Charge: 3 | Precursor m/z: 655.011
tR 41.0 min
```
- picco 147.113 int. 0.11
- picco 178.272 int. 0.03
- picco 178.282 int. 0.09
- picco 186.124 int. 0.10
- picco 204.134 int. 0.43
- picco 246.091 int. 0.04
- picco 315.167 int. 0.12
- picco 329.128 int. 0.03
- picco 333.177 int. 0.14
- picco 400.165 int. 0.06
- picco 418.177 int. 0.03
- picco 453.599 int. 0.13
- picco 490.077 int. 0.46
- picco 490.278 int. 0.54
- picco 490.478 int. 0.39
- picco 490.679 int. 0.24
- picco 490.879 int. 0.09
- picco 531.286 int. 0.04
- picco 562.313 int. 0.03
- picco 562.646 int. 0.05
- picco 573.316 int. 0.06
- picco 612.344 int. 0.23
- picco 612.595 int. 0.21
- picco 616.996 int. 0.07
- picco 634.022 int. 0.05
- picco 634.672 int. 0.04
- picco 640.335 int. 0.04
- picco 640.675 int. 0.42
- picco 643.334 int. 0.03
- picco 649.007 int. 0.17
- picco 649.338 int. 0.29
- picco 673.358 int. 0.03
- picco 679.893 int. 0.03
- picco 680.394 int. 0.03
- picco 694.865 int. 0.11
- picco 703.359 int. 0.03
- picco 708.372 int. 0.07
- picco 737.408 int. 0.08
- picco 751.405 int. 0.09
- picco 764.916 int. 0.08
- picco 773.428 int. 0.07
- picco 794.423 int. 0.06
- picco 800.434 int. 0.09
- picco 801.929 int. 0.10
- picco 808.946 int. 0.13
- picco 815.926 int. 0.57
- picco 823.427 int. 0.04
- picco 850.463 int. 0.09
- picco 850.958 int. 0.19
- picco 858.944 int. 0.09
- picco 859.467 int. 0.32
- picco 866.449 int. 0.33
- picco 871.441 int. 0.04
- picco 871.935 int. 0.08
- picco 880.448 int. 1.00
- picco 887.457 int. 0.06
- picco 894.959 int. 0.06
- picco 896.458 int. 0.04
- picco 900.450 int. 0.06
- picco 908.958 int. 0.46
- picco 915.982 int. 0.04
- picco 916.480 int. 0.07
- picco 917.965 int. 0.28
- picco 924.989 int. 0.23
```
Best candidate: [Carbamyl]-AMTALARFRQAQLEEGK [favoured, 80%]; or other [outside chance, 20%]
Assignments:
- y1, 147.11
- y2, 204.13
- y3, 333.18
- y6, 703.36
- y13^2, 773.43
- y14^2, 808.95
- y15^2, 859.47
- y15^3, 573.32
- y16^2, 924.99
- y16^3, 617.00
- b2, 246.09
- b4, 418.18
- b9^2, 531.29
- b12^2, 694.87
- b13^2, 751.41
- b14^2, 815.93
- b15^2, 880.45
- b16^2, 908.96
- y2-18, 186.12
- y3-18, 315.17
- y12-17^2, 708.37
- y13-17^2, 764.92
- y14-17^2, 800.43
- y15-18^2, 850.46
- y15-17^2, 850.96
- y16-18^2, 915.98
- y16-17^2, 916.48
- b3-18, 329.13
- b4-18, 400.17
- b8-18, 887.46
- b15-18^2, 871.44
- b15-17^2, 871.94
- b16-17^2, 900.45
- prec-18^3, 649.01
- prec-17^3, 649.34

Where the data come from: Species listed for the study: Homo sapiens and Mus musculus. Protease: trypsin. Mass spectrometer Orbitrap Fusion Lumos, fragmentation HCD.